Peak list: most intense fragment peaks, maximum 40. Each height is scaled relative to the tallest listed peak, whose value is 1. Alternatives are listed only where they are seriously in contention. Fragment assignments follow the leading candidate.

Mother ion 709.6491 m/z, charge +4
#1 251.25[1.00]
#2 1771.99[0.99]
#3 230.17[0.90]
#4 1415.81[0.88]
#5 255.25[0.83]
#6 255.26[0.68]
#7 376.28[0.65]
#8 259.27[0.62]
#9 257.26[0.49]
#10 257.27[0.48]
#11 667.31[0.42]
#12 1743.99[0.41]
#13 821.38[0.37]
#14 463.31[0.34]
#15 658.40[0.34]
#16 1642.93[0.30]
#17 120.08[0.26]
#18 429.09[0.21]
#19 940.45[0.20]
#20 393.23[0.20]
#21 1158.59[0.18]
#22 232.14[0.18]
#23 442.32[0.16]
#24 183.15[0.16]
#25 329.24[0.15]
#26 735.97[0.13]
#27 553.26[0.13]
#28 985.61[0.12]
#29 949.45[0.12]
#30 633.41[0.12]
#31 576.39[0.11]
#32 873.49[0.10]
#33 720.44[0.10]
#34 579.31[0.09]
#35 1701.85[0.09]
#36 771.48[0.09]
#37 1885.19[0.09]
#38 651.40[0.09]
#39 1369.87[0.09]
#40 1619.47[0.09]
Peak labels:
- y1 +K[+229.1629], 376.28
- y2 +S, 463.31
- y3 +L, 576.39
- y4 +G, 633.41
- y5 +S, 720.44
- b1 +[+229.1629]-V, 329.24
- b2 +I, 442.32
- b4 +SE, 658.40
- b5 +L, 771.48
- b9, 1415.81
- b11 +IN, 1642.93
- b12 +E, 1771.99
- a12, 1743.99
- cleaved tag, 230.17
Potential peptides:
#1 [+229.1629]-VISELN[+0.9840]GK[+229.1629]DINEVMNSGLSK[+229.1629], probability 0.95
Precursor error: +0.2 ppm | Cleavages seen: 12 of 19 | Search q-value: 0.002 | From protein: Large ribosomal subunit protein P2 (A0A3Q2CU71) | Neutral mass: 2834.567 Da | Residues the ladder does not order: S3-E4, N6-D9, I10-N11, V13-N15

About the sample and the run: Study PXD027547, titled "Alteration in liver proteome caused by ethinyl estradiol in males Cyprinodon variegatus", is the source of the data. Derived from Cyprinodon variegatus. Conditions of this sample: run type: fraction series; material: liver; sex: male; TMT mix: 5 ethinyl estradiol 100 ng/L pools and 5 solvent control (DMSO) pools; time: 7 days exposure. The protease here was trypsin. The instrument was LTQ Orbitrap Elite.